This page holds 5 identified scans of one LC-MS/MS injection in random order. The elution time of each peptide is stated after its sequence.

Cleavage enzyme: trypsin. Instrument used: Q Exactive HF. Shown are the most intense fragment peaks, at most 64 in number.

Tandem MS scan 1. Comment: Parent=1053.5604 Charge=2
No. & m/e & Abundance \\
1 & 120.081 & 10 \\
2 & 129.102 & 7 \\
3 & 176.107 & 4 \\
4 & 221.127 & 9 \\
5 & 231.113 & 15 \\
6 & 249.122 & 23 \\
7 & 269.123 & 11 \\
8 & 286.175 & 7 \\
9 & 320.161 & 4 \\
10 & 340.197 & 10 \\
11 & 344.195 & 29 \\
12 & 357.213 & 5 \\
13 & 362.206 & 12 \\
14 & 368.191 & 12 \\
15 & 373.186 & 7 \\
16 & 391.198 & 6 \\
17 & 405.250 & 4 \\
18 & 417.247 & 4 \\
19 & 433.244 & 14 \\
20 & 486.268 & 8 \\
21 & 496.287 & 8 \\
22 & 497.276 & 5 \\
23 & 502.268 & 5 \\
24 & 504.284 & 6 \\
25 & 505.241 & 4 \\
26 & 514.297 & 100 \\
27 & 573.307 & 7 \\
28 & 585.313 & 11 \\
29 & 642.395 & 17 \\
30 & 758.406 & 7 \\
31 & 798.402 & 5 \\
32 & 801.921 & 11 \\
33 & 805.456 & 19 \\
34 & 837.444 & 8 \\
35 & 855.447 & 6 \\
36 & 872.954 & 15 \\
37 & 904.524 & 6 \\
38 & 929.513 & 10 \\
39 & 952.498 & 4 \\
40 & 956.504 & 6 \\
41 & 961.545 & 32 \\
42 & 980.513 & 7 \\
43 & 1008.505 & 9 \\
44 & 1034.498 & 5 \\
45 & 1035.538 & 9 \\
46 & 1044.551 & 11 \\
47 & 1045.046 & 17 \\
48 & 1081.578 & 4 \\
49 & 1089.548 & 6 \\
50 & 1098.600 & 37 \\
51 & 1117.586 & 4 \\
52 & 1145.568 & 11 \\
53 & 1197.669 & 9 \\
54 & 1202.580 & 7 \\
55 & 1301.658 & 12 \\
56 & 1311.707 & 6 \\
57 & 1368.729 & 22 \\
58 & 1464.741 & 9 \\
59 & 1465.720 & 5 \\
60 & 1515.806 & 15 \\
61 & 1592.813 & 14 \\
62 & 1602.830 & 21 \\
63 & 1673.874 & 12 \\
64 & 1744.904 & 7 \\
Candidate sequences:
* FTIAASFGNVHGVYKPGNVK	99%
What each peak is: 120.08 [Imm-F]; 129.10 [y1-18]; 221.13 [a2]; 231.11 [b2-18]; 249.12 [b2]; 269.12 [internal PGN]; 286.18 [internal TIA]; 320.16 [internal GVY]; 344.20 [b3-18]; 357.21 [internal TIAA]; 362.21 [b3]; 368.19 [internal PGNV]; 405.25 [a4]; 417.25 [y4]; 433.24 [b4]; 486.27 [b5-18]; 497.28 [y5-17]; 504.28 [b5]; 514.30 [y5]; 573.31 [b6-18]; 642.40 [y6]; 758.41 [y14^2]; 801.92 [y15^2]; 805.46 [y7]; 837.44 [y16^2]; 872.95 [y17^2]; 904.52 [y8]; 929.51 [y18^2]; 961.55 [y9]; 980.51 [b19^2]; 1008.51 [b10]; 1044.55 [precursor-18^2]; 1045.05 [precursor-17^2]; 1081.58 [y10-17]; 1098.60 [y10]; 1145.57 [b11]; 1197.67 [y11]; 1202.58 [b12]; 1301.66 [b13]; 1311.71 [y12]; 1368.73 [y13]; 1464.74 [b14]; 1515.81 [y14]; 1592.81 [b15]; 1602.83 [y15]; 1673.87 [y16]; 1744.90 [y17]
tR = 40.3 min

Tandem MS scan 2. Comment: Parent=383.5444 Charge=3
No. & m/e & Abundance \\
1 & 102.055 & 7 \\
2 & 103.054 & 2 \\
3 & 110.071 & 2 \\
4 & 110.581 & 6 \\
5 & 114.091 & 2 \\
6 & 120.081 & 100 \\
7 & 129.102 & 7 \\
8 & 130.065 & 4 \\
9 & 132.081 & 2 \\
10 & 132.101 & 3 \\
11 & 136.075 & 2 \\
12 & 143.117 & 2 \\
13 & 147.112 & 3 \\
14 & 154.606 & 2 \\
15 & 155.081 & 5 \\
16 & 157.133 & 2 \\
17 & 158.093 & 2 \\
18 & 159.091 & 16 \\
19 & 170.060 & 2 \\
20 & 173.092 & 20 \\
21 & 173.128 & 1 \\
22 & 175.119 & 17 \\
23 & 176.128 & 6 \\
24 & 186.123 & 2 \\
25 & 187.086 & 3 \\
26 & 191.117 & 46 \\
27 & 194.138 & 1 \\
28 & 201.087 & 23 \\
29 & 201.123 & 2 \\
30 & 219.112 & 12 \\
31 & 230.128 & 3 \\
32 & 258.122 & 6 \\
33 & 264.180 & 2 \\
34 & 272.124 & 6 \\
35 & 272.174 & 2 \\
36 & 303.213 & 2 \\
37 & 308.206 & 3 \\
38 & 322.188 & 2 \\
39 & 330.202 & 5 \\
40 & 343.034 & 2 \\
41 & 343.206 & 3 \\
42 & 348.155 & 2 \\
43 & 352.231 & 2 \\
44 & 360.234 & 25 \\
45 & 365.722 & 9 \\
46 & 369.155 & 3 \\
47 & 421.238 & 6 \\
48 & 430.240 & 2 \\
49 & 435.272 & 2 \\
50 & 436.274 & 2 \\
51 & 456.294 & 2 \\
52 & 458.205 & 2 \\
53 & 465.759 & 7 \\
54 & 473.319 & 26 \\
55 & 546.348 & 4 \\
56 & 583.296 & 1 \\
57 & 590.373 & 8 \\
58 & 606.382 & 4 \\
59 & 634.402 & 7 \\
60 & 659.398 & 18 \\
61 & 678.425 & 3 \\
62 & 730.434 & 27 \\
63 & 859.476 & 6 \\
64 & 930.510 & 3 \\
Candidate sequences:
* AFAEAWLGKR	99%
What each peak is: 102.06 [Imm-E]; 120.08 [Imm-F]; 158.09 [y1-17]; 159.09 [Imm-W]; 173.09 [internal AE-28]; 175.12 [y1]; 186.12 [internal GK]; 191.12 [a2]; 201.09 [internal AE]; 219.11 [b2]; 230.13 [internal AW-28]; 258.12 [internal AW]; 272.12 [internal AEA]; 303.21 [y2]; 330.20 [y5^2]; 343.21 [y3-17]; 348.16 [internal FAE]; 360.23 [y3]; 365.72 [y6^2]; 421.24 [y7-18^2]; 430.24 [y7^2]; 456.29 [y4-17]; 458.21 [internal AEAW]; 465.76 [y8^2]; 473.32 [y4]; 659.40 [y5]; 730.43 [y6]; 859.48 [y7]; 930.51 [y8]
tR = 38.8 min

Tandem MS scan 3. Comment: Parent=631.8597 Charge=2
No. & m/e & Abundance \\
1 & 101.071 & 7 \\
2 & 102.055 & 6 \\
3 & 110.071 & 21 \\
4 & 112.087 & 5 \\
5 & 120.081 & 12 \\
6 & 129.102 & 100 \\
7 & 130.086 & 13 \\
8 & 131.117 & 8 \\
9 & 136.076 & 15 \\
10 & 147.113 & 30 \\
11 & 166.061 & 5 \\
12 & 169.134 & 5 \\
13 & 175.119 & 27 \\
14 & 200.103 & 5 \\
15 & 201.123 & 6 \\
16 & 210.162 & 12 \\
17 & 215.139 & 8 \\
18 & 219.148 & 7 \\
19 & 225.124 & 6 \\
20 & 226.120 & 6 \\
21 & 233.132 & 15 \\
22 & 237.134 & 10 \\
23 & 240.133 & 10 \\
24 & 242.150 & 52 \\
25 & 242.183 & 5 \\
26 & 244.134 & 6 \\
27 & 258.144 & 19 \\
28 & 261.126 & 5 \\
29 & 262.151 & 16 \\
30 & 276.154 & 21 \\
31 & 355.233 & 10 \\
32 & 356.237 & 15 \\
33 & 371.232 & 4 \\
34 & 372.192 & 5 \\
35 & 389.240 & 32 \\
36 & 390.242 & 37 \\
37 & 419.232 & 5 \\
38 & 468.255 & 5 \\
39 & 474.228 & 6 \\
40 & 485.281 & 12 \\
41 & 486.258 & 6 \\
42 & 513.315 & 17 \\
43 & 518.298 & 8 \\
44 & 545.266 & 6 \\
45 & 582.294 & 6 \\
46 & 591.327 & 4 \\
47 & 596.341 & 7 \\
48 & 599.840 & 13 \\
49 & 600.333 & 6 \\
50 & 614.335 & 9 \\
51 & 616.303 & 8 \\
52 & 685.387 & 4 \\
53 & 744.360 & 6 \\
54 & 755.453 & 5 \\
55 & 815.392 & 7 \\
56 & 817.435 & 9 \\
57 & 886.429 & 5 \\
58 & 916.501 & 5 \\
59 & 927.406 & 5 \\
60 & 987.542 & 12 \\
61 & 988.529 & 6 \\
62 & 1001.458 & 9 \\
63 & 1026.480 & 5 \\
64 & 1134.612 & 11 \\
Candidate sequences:
* KFAVDQGKLEK	99%
What each peak is: 101.07 [Imm-Q]; 102.06 [Imm-E]; 120.08 [Imm-F]; 129.10 [y1-18]; 130.09 [y1-17]; 147.11 [y1]; 258.14 [y2-18]; 276.15 [y2]; 371.23 [y3-18]; 389.24 [y3]; 485.28 [b9-18^2]; 685.39 [y6-17]; 817.44 [y7]; 916.50 [y8]; 987.54 [y9]; 1134.61 [y10]
tR = 24.1 min

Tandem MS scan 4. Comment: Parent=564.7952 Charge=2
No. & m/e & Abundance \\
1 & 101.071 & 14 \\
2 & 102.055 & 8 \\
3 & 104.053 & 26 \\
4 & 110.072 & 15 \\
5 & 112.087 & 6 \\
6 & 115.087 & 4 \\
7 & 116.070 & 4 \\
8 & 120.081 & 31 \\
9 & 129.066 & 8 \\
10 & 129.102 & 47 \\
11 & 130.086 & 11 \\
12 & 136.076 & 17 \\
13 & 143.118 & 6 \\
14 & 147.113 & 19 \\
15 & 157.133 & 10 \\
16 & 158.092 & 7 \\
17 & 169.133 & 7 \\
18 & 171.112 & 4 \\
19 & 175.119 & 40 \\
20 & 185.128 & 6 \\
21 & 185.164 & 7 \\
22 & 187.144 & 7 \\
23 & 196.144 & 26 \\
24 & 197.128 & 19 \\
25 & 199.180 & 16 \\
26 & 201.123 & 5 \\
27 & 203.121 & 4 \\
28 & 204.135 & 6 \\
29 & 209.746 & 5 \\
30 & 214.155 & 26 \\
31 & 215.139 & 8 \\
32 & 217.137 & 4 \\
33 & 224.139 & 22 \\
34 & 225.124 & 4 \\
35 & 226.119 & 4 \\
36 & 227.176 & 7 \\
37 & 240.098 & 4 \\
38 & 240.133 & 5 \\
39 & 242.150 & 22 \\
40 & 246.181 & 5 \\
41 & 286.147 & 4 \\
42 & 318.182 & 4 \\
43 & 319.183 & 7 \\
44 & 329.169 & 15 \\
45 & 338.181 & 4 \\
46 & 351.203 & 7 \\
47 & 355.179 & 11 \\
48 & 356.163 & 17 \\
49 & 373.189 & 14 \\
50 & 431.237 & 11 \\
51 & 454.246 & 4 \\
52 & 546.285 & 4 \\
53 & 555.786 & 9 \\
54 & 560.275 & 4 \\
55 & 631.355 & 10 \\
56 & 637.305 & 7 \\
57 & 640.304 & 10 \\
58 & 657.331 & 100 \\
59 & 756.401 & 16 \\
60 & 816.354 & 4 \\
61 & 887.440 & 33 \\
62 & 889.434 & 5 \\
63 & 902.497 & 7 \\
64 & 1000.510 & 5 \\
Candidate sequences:
* QLMVPEQQR	99%
What each peak is: 101.07 [a1]; 102.06 [Imm-E]; 104.05 [Imm-M]; 112.09 [Imm-R-17]; 158.09 [y1-17]; 169.13 [internal VP-28]; 175.12 [y1]; 197.13 [internal VP]; 214.16 [a2]; 224.14 [b2-18]; 225.12 [b2-17]; 242.15 [b2]; 329.17 [y5^2]; 355.18 [b3-18]; 356.16 [b3-17]; 373.19 [b3]; 431.24 [y3]; 454.25 [b4-18]; 555.79 [precursor-18^2]; 560.28 [y4]; 640.30 [y5-17]; 657.33 [y5]; 756.40 [y6]; 887.44 [y7]
tR = 29.9 min

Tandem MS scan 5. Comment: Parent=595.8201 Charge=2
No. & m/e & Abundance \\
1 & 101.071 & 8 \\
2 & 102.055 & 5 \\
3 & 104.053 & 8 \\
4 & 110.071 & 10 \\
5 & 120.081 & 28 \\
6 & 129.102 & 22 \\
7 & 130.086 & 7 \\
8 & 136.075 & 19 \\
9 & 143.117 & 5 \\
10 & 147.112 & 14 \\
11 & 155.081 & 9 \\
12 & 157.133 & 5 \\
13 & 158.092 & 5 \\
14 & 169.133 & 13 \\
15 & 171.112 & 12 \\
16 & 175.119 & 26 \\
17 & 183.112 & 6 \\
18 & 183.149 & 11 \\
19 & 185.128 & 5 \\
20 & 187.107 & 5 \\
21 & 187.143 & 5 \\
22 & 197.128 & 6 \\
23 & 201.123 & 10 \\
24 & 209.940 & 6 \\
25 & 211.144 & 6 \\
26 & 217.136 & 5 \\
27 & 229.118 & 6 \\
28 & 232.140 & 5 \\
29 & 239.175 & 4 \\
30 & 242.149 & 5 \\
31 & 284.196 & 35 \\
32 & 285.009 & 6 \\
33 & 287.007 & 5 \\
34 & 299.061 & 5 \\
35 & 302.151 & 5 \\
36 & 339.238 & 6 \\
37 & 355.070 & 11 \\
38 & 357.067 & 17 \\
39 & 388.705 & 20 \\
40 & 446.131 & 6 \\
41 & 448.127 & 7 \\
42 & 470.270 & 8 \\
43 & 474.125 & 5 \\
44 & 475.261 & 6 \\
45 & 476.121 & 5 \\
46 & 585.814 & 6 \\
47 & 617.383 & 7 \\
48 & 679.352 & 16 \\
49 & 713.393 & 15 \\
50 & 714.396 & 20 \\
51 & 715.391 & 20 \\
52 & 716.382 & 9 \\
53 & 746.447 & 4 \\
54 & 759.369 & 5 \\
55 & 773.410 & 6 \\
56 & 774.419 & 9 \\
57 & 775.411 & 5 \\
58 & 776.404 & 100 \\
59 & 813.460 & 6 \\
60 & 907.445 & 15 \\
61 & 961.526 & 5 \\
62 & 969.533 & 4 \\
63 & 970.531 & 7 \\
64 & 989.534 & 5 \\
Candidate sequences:
* LGIMPGFGGSVR	99%
What each peak is: 104.05 [Imm-M]; 120.08 [Imm-F]; 143.12 [a2]; 155.08 [internal PG]; 158.09 [y1-17]; 171.11 [b2]; 175.12 [y1]; 187.11 [internal SV]; 284.20 [b3]; 302.15 [internal GIM]; 388.71 [y8^2]; 475.26 [y5]; 679.35 [y7]; 716.38 [b7]; 776.40 [y8]; 907.45 [y9]
tR = 46.2 min